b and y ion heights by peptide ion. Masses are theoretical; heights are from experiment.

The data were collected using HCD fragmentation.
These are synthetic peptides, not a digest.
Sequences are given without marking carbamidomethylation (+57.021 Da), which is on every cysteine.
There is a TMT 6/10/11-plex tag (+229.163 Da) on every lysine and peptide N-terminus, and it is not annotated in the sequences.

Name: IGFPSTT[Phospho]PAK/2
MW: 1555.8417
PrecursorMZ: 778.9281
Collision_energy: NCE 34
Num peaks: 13
343.254 30 b1
376.276 41 y1
400.276 29 b2
447.313 3 y2
505.760 1 y7++
544.366 100 y3
547.344 56 b3
579.294 1 y8++
725.380 2 y4
731.429 8 b5
832.477 4 b6
1010.512 5 y7
1214.602 3 y9

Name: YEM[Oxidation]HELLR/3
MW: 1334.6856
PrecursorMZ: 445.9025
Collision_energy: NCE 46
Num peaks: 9
175.119 71 y1
288.203 16 y2
334.198 9 y5++
393.234 66 b1
401.287 33 y3
522.276 100 b2
530.330 40 y4
667.389 7 y5
669.312 3 b3

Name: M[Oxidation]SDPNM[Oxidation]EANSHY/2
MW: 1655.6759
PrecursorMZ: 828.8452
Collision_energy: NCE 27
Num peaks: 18
319.140 42 y2
377.206 5 b1
406.172 20 y3
464.238 3 b2
520.215 14 y4
579.265 91 b3
591.252 17 y5
720.295 7 y6
738.308 68 b11++
790.360 8 b5
937.396 7 b6
1066.438 15 b7
1078.426 100 y9
1137.475 17 b8
1193.453 6 y10
1251.518 26 b9
1280.485 6 y11
1338.550 33 b10

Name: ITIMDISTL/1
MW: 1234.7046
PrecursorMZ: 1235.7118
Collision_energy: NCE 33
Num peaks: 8
343.254 22 b1
444.302 30 b2
557.386 29 b3
688.427 18 b4
803.453 100 b5
916.538 26 b6
1003.570 16 b7
1104.617 4 b8

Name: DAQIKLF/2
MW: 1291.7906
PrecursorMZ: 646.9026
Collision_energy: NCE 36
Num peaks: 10
345.197 67 b1
416.234 32 b2
507.821 98 b5++
544.293 100 b3
564.363 53 b6++
636.428 59 y3
657.377 60 b4
749.512 26 y4
877.571 15 y5
948.608 44 y6

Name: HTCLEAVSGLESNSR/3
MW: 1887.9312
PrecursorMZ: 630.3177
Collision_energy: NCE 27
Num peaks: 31
175.119 2 y1
262.151 1 y2
314.657 12 b3++
353.180 2 y6++
367.229 3 b1
371.199 12 b4++
376.194 2 y3
425.207 3 y8++
435.721 53 b5++
463.226 11 y4
468.277 3 b2
471.239 100 b6++
474.741 1 y9++
520.773 10 b7++
564.289 7 b8++
592.269 17 y5
592.800 3 b9++
628.307 6 b3
631.323 3 y12++
705.353 8 y6
713.864 1 b11++
741.392 5 b4
762.374 26 y7
849.406 48 y8
870.434 7 b5
941.471 11 b6
948.474 9 y9
1019.512 7 y10
1040.540 4 b7
1148.554 1 y11
1184.593 1 b9

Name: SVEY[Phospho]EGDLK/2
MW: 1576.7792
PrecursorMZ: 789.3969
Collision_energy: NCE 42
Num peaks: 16
317.202 84 b1
376.276 61 y1
416.271 42 b2
489.360 100 y2
545.313 64 b3
604.387 9 y3
661.408 26 y4
788.343 15 b4
790.451 14 y5
917.385 14 b5
974.407 6 b6
1033.480 6 y6
1089.434 37 b7
1162.523 2 y7
1202.518 4 b8
1261.591 2 y8

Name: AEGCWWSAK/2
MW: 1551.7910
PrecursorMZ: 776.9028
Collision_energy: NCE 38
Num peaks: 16
301.207 67 b1
376.276 100 y1
430.250 65 b2
447.313 58 y2
487.271 24 b3
534.345 96 y3
647.302 93 b4
720.424 63 y4
833.381 55 b5
906.503 20 y5
1019.461 25 b6
1066.534 6 y6
1106.493 21 b7
1123.556 16 y7
1177.530 7 b8
1252.598 7 y8